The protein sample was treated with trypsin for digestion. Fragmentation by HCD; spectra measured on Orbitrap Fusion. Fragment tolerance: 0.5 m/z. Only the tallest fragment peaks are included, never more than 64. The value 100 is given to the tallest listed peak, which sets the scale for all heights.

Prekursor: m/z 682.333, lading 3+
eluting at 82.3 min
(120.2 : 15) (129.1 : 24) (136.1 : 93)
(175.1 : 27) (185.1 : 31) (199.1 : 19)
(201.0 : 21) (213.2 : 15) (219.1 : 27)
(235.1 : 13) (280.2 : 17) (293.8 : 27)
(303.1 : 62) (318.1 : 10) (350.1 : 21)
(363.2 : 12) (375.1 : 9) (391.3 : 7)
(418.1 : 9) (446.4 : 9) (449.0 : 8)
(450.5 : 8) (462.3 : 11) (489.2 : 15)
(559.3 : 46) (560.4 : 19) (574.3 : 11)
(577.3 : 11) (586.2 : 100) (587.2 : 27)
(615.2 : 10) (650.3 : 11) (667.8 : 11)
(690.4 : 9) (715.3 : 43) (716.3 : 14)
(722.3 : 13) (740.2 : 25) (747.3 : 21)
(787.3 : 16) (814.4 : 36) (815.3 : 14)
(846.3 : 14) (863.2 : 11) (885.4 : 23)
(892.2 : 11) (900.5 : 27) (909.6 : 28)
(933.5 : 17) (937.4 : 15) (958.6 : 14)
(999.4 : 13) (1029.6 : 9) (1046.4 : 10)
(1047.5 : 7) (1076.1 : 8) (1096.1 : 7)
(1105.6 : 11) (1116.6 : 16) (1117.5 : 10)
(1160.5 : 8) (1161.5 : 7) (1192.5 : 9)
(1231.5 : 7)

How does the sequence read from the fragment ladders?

Converting the precursor at m/z 682.333 (3+) to neutral mass gives 2043.977 Da.

y ladder (C-terminus first), start = water + proton (19.018):
y1 175.1: +156.1 = R
y2 303.1: +128.0 = K/Q
y3 418.1: +115.0 = D
y4 489.2: +71.1 = A
y5 586.2: +97.0 = P
y6 715.3: +129.1 = E
y7 814.4: +99.1 = V
y8 885.4: +71.0 = A
y10 1105.6: +220.2 = a gap (could be G + Y, in either order)
y11 1192.5: +86.9 = S
Spacing between the final y ion and MH+: 852.5 = a gap (residues unknown)

b ions: N-terminus first, starting mass one proton (1.007):
b? 350.1: +349.1 = a gap (could be W + Y, in either order)
b? 449.0: +98.9 = V
b? 577.3: +128.3 = K/Q
b? 740.2: +162.9 = Y
b? 1160.5: +420.3 = a gap (residues unknown)
b? 1231.5: +71.0 = A

Across the two ladders, b 740.2 to the complement of y 1192.5: 113.3 = L/I

That gives {349.1}V(K/Q)YLS{220.2}AVEPAD(K/Q)R; these steps do not settle the rest. L stands for leucine or isoleucine, which have the same mass.

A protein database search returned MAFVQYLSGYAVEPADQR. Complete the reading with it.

349.1 = MAF (calculated 349.146)
220.2 = GY (calculated 220.085)
Peptide mass: 2043.972 Da (calculated).

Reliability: 99%
Matched peaks: {"Imm-Y": 136.1, "y1": 175.1, "b2-18": 185.1, "y5^2": 293.8, "y2": 303.1, "b3": 350.1, "y3": 418.1, "b4": 449.0, "y4": 489.2, "b5-18": 559.3, "b5-18 isotope": 560.4, "b5": 577.3, "y5": 586.2, "y5 isotope": 587.2, "y6": 715.3, "y6 isotope": 716.3, "b6-18": 722.3, "b6": 740.2, "y7": 814.4, "y7 isotope": 815.3, "y8": 885.4, "y10": 1105.6, "b10": 1160.5, "b10 isotope": 1161.5, "y11": 1192.5, "b11": 1231.5}